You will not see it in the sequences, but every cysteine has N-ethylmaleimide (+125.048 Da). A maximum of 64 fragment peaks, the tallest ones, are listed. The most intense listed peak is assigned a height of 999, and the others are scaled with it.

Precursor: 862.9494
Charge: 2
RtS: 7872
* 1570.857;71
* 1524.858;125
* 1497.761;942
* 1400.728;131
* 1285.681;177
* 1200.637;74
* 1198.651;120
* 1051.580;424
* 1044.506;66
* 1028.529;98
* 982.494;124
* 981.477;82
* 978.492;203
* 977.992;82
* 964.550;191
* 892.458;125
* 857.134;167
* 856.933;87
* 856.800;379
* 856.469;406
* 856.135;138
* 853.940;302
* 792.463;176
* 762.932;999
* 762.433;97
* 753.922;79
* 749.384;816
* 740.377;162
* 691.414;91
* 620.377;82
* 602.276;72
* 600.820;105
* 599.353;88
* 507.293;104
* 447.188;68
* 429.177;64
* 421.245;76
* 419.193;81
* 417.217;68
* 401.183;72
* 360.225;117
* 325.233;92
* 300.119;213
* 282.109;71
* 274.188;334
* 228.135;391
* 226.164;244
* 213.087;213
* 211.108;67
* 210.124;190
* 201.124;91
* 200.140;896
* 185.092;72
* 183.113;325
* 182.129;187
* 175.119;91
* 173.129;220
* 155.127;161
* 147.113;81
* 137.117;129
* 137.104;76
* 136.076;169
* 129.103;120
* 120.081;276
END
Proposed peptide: QVPDSFSTATALFGGVK (99%)
Share of listed intensity explained: 50%
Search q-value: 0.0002
Neutral mass: 1723.884 Da
Peaks accounted for:
immonium F	120.081
y1-18	129.103
y1	147.113
int(PD-28)	185.092
a2	200.140
b2-18	210.124
b2-17	211.108
int(PD)	213.087
b2	228.135
int(PDS-18)	282.109
int(PDS)	300.119
y4	360.225
int(PDSF)	447.188
y5	507.293
y6	620.377
y7	691.414
y15-18^2+	740.377
y15^2+	749.384
y8	792.463
precursor-18^2+	853.940
y10	964.550
y11	1051.580
y12	1198.651
y13	1285.681
y15	1497.761

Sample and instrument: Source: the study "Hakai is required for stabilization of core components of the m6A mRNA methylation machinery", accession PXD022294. The analysed material came from Drosophila melanogaster. Conditions of this sample: strain: S2R+; material: cells; silac mix: Hakai knockdown (heavy) vs lacZ control knockdown (light), forward. The peptides come from proteins digested with trypsin. Measured on Q Exactive Plus (HCD).